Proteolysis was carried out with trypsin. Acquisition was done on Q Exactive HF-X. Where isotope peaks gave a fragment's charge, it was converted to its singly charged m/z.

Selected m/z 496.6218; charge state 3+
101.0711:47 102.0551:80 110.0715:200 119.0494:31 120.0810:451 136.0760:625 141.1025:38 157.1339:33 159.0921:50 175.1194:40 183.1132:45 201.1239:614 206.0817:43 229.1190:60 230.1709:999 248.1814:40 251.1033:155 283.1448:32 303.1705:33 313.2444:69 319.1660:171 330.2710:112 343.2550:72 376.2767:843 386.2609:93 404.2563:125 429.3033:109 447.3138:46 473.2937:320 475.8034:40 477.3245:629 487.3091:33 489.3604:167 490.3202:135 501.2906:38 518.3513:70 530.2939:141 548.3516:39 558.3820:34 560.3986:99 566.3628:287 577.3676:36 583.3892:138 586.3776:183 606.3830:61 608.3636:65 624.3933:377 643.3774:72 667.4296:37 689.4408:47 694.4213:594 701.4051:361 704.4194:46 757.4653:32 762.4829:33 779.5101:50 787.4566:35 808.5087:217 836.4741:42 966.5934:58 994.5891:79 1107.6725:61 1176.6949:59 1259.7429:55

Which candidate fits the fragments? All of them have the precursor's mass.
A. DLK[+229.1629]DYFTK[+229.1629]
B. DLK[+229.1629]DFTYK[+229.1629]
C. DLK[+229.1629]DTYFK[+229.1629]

A, sequence DLK[+229.1629]DYFTK[+229.1629]. How many b and y ions does each candidate match? 8 for A, 6 for B and 6 for C.

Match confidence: firm, 99%
Fragment ions:
* 120.0810 = Imm-F
* 136.0760 = Imm-Y
* 201.1239 = a2
* 229.1190 = b2
* 230.1709 = cleaved tag
* 376.2767 = y1
* 473.2937 = internal-K[+229.1629]D
* 477.3245 = y2
* 558.3820 = a3
* 586.3776 = b3
* 606.3830 = y3-H2O
* 624.3933 = y3
* 701.4051 = b4
* 787.4566 = y4
* 1259.7429 = y6